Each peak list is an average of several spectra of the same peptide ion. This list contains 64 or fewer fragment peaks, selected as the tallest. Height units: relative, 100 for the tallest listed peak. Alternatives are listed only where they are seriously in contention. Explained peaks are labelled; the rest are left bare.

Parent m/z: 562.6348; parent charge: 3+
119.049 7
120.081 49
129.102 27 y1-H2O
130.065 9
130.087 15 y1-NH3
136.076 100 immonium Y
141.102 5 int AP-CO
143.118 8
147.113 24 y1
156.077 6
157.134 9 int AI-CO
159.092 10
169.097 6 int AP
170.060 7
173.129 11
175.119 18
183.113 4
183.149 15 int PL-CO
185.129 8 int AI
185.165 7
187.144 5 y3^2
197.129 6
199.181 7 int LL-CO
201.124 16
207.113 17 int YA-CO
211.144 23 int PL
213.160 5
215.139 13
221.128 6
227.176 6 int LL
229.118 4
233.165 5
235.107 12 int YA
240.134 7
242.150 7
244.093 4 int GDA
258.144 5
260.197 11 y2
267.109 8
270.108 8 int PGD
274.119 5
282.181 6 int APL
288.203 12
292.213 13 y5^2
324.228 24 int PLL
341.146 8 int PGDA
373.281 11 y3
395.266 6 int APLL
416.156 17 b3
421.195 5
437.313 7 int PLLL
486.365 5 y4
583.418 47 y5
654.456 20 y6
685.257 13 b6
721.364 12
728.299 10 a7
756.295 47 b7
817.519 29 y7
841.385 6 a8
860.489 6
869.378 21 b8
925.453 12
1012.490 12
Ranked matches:
* YDHPGDAIYAPLLLK (0.99)
Modified residues: none; Explained intensity: 68%; Species: Escherichia coli

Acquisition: Taxonomy: Escherichia coli. Fragmentation = HCD.